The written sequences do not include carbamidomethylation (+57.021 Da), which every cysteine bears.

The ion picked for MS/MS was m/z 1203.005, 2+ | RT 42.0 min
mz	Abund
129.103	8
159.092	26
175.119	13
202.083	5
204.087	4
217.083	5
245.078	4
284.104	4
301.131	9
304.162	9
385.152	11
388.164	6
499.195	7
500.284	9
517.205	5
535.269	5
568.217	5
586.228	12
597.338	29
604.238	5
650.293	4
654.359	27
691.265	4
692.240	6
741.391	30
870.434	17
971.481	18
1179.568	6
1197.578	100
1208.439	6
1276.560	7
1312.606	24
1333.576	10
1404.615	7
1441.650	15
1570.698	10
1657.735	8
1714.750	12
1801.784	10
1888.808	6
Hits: {"Q(deam)SWNSSGSEEDPETESGPPVER": 0.99}
Modifications: deamidation on Q1
Monoisotopic mass: 2403.9939 Da
Explained intensity: 88%
Cleavages seen: 17 of 21
Protein match: Ceramide transfer protein (CERT1, Q9Y5P4)
Protein's organism: Homo sapiens
Residues whose order the peaks leave open: Q1-S2, W3-N4, P12-E13, P19-V20
Explained peaks: 159.092 (immonium W), 175.119 (y1+), 202.083 (int(NS)), 217.083 (b2+), 245.078 (int(ED)), 301.131 (int(WN)), 304.162 (y2+), 385.152 (b3-H2O+), 388.164 (int(SWN)), 499.195 (b4-H2O+), 500.284 (y4+), 517.205 (b4+), 586.228 (b5-H2O+), 597.338 (y5+), 604.238 (b5+), 654.359 (y6+), 691.265 (b6+), 741.391 (y7+), 870.434 (y8+), 971.481 (y9+), 1179.568 (y11-H2O+), 1197.578 (y11+), 1208.439 (b11+), 1312.606 (y12+), 1441.650 (y13+), 1570.698 (y14+), 1657.735 (y15+), 1714.750 (y16+), 1801.784 (y17+), 1888.808 (y18+)

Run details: In terms of species, the sample is from Homo sapiens. Experimental condition: material: bladder tissue; method: LC-MS/MS, Q Exactive HF. Tandem mass spectra were obtained by HCD.